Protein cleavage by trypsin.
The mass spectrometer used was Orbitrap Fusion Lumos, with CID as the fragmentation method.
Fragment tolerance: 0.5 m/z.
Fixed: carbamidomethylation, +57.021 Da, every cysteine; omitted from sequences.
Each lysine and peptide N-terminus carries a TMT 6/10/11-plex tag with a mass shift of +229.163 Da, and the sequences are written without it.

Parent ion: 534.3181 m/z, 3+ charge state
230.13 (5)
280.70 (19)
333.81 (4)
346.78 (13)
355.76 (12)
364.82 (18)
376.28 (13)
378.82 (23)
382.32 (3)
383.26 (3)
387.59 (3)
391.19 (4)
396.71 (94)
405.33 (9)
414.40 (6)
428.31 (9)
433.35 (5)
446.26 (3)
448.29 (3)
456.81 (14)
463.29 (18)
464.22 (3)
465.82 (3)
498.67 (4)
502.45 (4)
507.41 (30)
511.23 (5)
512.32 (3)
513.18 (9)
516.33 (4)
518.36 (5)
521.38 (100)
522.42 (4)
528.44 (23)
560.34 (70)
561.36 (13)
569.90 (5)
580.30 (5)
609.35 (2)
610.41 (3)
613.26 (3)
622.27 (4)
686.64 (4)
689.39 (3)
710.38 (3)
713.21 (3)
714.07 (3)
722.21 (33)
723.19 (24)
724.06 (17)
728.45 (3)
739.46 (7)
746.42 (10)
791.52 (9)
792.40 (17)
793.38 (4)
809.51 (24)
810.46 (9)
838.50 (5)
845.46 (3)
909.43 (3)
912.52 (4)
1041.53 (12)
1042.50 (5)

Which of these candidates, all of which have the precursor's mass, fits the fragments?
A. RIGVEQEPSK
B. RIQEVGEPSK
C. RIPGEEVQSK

B, RIQEVGEPSK. The b and y ions that match come to 11 for A, 15 for B and 4 for C.

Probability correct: 0.99
Assigned peaks:
m/z 280.70: y3²⁺
m/z 364.82: y5-H2O²⁺
m/z 376.28: y1
m/z 378.82: b4²⁺
m/z 428.31: b5²⁺
m/z 446.26: y2-NH3
m/z 456.81: b6²⁺
m/z 463.29: y2
m/z 464.22: y2+i
m/z 521.38: b7²⁺
m/z 528.44: prec-H2O³⁺
m/z 560.34: y3
m/z 561.36: y3+i
m/z 569.90: b8²⁺
m/z 609.35: b3-H2O
m/z 610.41: b3-NH3
m/z 613.26: b9²⁺
m/z 689.39: y4
m/z 739.46: b4-NH3
m/z 746.42: y5
m/z 838.50: b5-NH3
m/z 845.46: y6
m/z 912.52: b6
m/z 1041.53: b7
m/z 1042.50: b7+i